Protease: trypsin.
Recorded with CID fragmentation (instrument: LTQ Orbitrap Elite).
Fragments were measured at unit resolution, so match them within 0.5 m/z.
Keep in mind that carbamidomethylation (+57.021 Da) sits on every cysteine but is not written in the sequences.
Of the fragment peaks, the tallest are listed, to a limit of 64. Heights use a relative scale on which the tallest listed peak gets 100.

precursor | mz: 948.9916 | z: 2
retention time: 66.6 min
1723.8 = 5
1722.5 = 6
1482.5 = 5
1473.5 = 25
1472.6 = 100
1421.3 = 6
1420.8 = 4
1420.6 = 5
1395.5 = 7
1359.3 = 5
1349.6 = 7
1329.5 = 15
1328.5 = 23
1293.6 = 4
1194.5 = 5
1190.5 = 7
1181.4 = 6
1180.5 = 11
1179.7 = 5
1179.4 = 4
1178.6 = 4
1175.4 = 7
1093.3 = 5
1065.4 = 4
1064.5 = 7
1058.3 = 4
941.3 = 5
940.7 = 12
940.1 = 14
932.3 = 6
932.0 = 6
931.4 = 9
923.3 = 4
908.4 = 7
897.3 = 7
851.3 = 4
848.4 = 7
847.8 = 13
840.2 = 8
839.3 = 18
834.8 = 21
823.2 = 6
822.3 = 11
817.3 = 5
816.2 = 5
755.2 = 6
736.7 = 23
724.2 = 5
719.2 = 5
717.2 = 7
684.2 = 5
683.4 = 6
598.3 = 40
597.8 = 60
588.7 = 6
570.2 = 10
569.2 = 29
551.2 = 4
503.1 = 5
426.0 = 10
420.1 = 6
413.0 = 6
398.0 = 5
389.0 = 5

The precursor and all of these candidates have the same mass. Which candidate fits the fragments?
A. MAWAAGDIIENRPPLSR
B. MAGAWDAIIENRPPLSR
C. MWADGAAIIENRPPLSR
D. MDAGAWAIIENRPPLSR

A: MAWAAGDIIENRPPLSR.

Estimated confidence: high, 99%
Assigned peaks:
mz,ion
389.0,b3
503.1,a5
551.2,y5-H2O
569.2,y5
597.8,y10²⁺
816.2,b8
822.3,y7-NH3
823.2,y7-NH3 13C
839.3,y7
840.2,y7 13C
847.8,y15²⁺
940.1,precursor-H2O²⁺
1058.3,b10
1064.5,y9-NH3
1065.4,y9-NH3 13C
1194.5,y10
1328.5,b12
1329.5,b12 13C
1349.6,y12-NH3
1420.6,y13-NH3